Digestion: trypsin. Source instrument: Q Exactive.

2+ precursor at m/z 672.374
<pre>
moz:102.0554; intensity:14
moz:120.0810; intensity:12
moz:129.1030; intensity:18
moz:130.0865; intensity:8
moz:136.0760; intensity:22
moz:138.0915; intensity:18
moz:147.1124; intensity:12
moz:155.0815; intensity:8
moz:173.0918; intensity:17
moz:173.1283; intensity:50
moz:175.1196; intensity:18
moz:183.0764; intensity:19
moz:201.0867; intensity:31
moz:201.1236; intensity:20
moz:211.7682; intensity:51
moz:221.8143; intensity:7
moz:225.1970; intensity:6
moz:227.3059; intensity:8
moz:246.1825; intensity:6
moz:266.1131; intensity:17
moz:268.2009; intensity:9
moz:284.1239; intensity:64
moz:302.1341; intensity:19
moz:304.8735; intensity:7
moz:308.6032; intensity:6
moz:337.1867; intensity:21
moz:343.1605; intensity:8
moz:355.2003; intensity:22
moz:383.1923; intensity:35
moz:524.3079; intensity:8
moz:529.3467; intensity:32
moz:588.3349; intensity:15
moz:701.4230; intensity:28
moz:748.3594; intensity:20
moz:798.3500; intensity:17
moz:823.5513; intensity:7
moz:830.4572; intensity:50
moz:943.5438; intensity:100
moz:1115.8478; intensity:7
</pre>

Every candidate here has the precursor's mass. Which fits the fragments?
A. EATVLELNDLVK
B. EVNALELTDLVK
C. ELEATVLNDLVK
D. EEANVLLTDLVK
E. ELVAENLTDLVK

Choose A, EATVLELNDLVK. Matches among the b and y ions: 8 for A, 3 for B, 4 for C, 2 for D and 2 for E.

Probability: 99%
Matched peaks:
102.06: a1
129.10: y1-H2O
130.09: y1-NH3
147.11: y1
173.09: a2
173.13: int(TV-CO)
183.08: b2-H2O
201.09: b2
201.12: int(TV)
246.18: y2
284.12: b3-H2O
302.13: b3
343.16: int(LND)
383.19: b4-H2O
588.33: y5
701.42: y6
830.46: y7
943.54: y8